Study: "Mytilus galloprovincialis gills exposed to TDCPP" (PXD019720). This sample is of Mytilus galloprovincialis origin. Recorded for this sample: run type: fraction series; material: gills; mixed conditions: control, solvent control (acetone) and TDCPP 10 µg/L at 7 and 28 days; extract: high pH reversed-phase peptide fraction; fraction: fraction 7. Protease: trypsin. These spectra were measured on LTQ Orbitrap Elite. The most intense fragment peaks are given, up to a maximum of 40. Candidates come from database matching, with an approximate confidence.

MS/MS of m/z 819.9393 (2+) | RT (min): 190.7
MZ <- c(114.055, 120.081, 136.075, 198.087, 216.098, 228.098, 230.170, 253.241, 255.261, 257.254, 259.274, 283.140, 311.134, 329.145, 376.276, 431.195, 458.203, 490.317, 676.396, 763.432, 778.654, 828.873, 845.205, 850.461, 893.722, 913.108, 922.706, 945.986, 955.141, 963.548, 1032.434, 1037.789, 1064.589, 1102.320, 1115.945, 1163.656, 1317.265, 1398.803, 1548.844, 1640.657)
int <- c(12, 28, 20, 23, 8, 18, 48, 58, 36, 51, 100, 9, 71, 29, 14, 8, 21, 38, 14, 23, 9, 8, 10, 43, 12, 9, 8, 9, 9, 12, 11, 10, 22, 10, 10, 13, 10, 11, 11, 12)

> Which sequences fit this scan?
(ac)-ANTFVTLSSWNK(tmt) (99%)

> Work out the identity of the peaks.
376.276  y(1)
490.317  y(2)
676.396  y(3)
763.432  y(4)
850.461  y(5)
963.548  y(6)
1064.589  y(7)
1163.656  y(8)
114.055  b(1)
228.098  b(2)
329.145  b(3)
311.134  b(3)-H2O
458.203  b(4)-H2O
198.087  int. NT-H2O
216.098  int. NT
120.081  imm(F)
230.170  tag ion